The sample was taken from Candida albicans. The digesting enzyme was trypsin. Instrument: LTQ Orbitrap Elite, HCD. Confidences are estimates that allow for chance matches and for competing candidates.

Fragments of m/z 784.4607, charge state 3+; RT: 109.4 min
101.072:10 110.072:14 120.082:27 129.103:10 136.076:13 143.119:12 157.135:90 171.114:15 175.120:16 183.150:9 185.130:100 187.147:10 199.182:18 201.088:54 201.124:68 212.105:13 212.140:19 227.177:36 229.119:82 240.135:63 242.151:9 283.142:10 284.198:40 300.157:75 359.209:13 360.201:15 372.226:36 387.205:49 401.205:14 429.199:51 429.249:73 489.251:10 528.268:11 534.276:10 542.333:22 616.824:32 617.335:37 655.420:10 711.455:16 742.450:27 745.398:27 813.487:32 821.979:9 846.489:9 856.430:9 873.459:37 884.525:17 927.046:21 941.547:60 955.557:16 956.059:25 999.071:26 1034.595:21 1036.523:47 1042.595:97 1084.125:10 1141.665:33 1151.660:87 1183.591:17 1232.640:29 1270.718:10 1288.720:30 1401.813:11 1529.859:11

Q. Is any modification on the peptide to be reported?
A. Negative.

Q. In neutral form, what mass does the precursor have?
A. 2350.360 Da, found by subtracting 1.00728 from the m/z and multiplying the difference by 3.

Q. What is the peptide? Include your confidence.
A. AIVASGPLIQLHPNTQPNIVLR
Reliability: 99%

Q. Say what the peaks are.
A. imm. Q at 101.072, imm. H at 110.072, a2 at 157.135, y1 at 175.120, b2 at 185.130, b3 at 284.198, y6 at 711.455, y14(2+) at 821.979, y16(2+) at 927.046, y17(2+) at 955.557, y17(2+) 13C at 956.059, y18(2+) at 999.071, y19(2+) at 1034.595, y20(2+) at 1084.125, y10 at 1151.660, y11-18 at 1270.718, y11 at 1288.720, y12 at 1401.813, y13 at 1529.859
Another precursor seems to contribute: DLAEVTGAASLIGPGAK (2+, m/z 785.43): b2 at 229.119, b3 at 300.157, y4 at 372.226, b4 at 429.199, y5 at 429.249, b5 at 528.268, y6 at 542.333, y7 at 655.420, y8 at 742.450, y9 at 813.487, y10 at 884.525, y11 at 941.547, y12 at 1042.595, y13 at 1141.665